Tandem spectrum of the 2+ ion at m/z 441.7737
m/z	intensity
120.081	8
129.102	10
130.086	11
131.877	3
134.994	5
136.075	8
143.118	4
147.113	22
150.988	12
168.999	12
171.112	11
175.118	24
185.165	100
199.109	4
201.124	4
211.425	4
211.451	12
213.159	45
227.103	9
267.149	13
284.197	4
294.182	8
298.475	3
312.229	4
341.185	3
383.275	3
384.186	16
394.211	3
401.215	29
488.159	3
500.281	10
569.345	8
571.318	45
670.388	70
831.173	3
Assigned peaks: 143.118: internal-VA-CO | 171.112: internal-VA | 175.118: y1 | 185.165: a2 | 199.109: internal-PE-CO | 213.159: b2 | 227.103: internal-PE | 284.197: internal-IVA | 312.229: b3 | 384.186: y3-NH3 | 401.215: y3 | 500.281: y4 | 571.318: y5 | 670.388: y6
Suggested sequence: VIVAVPER (secure)
Elemental formula: C40H71N11O11
Calculated monoisotopic mass: 881.5335 Da
Precursor error: -0.7 ppm
Explained intensity: 70%
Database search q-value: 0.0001
Source protein: Putative ATP-dependent helicase YeeB (yeeB, O34469)
Position in protein: 69-76
Taxon: Bacillus subtilis
Measured neutral mass: 881.533 Da

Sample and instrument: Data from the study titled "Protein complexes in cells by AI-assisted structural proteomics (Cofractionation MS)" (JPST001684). Taxon: Bacillus subtilis subsp. subtilis str. 168. Sample conditions: strain: 168. Digestion was done with trypsin. The instrument was Q Exactive.